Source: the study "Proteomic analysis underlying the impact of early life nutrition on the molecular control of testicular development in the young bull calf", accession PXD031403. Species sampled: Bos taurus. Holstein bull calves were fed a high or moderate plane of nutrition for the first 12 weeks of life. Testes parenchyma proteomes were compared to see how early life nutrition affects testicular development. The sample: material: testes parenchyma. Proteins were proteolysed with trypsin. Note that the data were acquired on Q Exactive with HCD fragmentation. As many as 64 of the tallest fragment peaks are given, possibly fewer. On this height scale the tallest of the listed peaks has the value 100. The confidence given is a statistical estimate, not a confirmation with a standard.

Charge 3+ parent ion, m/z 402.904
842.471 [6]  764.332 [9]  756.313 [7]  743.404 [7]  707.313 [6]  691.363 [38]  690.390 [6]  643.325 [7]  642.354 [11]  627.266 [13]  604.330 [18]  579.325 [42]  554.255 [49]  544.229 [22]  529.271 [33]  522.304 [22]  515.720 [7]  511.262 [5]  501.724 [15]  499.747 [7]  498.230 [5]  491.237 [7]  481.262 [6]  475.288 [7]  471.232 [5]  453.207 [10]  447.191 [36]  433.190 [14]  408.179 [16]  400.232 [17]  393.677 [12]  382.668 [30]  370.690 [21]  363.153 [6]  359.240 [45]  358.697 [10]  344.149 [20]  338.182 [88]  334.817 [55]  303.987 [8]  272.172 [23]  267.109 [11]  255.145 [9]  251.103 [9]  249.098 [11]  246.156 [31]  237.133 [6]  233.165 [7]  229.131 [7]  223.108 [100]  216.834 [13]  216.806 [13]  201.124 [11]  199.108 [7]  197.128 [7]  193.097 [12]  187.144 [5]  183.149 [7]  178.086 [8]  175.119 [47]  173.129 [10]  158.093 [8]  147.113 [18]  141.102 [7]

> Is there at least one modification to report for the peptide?
None to report.

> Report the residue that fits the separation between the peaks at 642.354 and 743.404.
Between the peaks lies a gap of 101.050, matching threonine (T), for which the residue mass is 101.048.

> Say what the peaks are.
158.093 y1-NH3, 175.119 y1, 255.145 y2-NH3, 272.172 y2, 400.232 y3, 481.262 y8-H2O++, 511.262 y4-H2O, 529.271 y4, 642.354 y5, 743.404 y6, 842.471 y7

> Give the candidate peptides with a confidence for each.
  VKHVTLEQPR (0.99)
Likely co-fragmented peptide: HEERPDEHGYIAR, charge 4, m/z 402.94; its peaks: 246.156 y2, 267.109 b2, 359.240 y3, 522.304 y4, 579.325 y5, 764.332 b6